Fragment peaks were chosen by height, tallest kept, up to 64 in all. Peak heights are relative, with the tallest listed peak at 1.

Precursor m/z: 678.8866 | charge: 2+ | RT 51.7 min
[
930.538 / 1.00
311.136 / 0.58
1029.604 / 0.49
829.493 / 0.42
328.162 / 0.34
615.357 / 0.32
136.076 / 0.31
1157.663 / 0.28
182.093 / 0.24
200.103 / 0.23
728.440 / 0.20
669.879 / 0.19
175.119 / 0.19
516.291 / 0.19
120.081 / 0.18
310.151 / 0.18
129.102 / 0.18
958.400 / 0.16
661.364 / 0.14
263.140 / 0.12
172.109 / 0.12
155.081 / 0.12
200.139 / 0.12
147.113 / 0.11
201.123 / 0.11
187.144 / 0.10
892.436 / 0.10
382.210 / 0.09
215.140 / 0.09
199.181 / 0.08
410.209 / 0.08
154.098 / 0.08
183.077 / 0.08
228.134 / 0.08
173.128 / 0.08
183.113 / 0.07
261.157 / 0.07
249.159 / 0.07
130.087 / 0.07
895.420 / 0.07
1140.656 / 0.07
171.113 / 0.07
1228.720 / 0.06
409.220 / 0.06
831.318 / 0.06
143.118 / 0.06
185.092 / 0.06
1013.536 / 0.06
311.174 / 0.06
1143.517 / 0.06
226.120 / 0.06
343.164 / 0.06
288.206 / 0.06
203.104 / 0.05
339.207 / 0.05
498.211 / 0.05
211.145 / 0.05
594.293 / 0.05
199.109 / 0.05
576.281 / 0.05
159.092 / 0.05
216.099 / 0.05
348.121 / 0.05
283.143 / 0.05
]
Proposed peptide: QAQVTTLVNNLR
Est. probability: 99%
Mods: none | Precursor error: +4.8 ppm | Matched intensity: 67% | Cleavages seen: 10 of 11 | Measured neutral mass: 1355.759 Da | Order not shown by the fragments: none
Marked peaks:
175.119,y1
288.206,y2
516.291,y4
615.357,y5
728.440,y6
829.493,y7
930.538,y8
1029.604,y9
1157.663,y10
1228.720,y11
200.103,b2
328.162,b3
182.093,b2-H2O
183.077,b2-NH3
310.151,b3-H2O
311.136,b3-NH3
409.220,b4-H2O
410.209,b4-NH3
172.109,a2
669.879,p-H2O²⁺
173.128,VT-CO internal
183.113,VT-H2O internal
185.092,TT-H2O internal
187.144,TL-CO internal
200.139,QV-CO internal
201.123,VT internal
203.104,TT internal
215.140,TL internal
228.134,QV internal

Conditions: Proteolysis was carried out with trypsin. The instrument in this experiment was Orbitrap Fusion Lumos.